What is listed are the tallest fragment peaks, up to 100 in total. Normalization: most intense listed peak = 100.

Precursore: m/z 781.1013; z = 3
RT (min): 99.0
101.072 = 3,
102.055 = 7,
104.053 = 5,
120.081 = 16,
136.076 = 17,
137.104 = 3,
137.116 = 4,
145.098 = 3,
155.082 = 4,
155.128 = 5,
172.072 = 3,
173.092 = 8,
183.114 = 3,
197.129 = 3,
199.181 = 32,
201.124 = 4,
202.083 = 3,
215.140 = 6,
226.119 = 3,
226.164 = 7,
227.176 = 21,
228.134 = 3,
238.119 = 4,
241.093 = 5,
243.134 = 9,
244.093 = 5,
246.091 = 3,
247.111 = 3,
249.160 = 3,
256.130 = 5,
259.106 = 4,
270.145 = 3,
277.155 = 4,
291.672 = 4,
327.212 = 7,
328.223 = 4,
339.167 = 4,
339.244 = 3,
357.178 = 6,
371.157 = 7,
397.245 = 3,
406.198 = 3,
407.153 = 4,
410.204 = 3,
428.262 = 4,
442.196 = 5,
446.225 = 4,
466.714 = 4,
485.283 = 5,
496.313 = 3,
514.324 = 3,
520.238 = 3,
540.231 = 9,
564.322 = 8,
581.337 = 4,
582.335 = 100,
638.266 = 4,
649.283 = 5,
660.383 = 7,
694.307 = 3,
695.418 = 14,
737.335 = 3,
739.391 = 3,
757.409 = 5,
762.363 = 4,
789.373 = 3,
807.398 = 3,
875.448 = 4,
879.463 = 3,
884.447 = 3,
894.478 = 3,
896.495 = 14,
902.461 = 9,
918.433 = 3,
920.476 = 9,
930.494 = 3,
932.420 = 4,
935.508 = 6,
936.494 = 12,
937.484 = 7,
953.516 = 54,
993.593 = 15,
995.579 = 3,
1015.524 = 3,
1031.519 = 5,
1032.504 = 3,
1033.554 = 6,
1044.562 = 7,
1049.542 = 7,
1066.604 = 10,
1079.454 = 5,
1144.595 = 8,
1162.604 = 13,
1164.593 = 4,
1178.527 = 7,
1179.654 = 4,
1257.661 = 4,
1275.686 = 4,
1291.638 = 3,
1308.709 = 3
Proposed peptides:
  ILTSVDQYLELIGNSLPGTTAK[+8.0142] 90%
Mods: a heavy SILAC label on K22
Calculated monoisotopic mass: 2340.2668 Da
Precursor error: +6.5 ppm
Cleavages seen: 17 of 21
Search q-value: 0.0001
Protein: Protein Niban 2 (NIBAN2, Q96TA1)
Protein positions: 124-145
Protein's organism: Homo sapiens
Observed mass: 2340.282 Da
Order taken from the database: S4-V5, D6-Q7, N14-S15
Peak labels:
- y(1), 155.128
- y(2), 226.164
- y(3), 327.212
- y(4), 428.262
- y(5), 485.283
- y(6), 582.335
- y(6) 2+, 291.672
- y(7), 695.418
- y(9), 896.495
- y(10), 953.516
- y(11), 1066.604
- y(13), 1308.709
- b(2), 227.176
- b(3), 328.223
- b(5), 514.324
- b(7), 757.409
- b(8), 920.476
- b(9), 1033.554
- b(10), 1162.604
- b(11), 1275.686
- y(1)-H2O, 137.116
- y(6)-H2O, 564.322
- y(9)-NH3, 879.463
- y(10)-H2O, 935.508
- y(10)-NH3, 936.494
- y(12)-H2O 2+, 581.337
- y(20)-NH3 2+, 1049.542
- b(4)-H2O, 397.245
- b(5)-H2O, 496.313
- b(7)-H2O, 739.391
- b(8)-H2O, 902.461
- b(10)-H2O, 1144.595
- b(11)-H2O, 1257.661
- a(2), 199.181
- internal TA-CO, 145.098
- internal PG, 155.082
- internal GN, 172.072
- internal TA, 173.092
- internal SL-H2O, 183.114
- internal LT-H2O, 197.129
- internal SL, 201.124
- internal NS, 202.083
- internal LT, 215.140
- internal PGT-H2O, 238.119
- internal GNS-H2O, 241.093
- internal LE, 243.134
- internal DQ, 244.093
- internal YL-CO, 249.160
- internal PGT, 256.130
- internal GNS, 259.106
- internal YL, 277.155
- internal PGTT, 357.178
- internal YLE, 406.198
- internal DQYL, 520.238
- Q immonium, 101.072
- E immonium, 102.055
- Y immonium, 136.076

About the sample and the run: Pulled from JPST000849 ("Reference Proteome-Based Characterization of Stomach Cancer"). Species: Homo sapiens. The sample: strain: SNU-1; material: cells; health: stomach cancer; fraction: fraction 7. The digestion used trypsin. The spectra come from Q Exactive, and fragmentation was by HCD.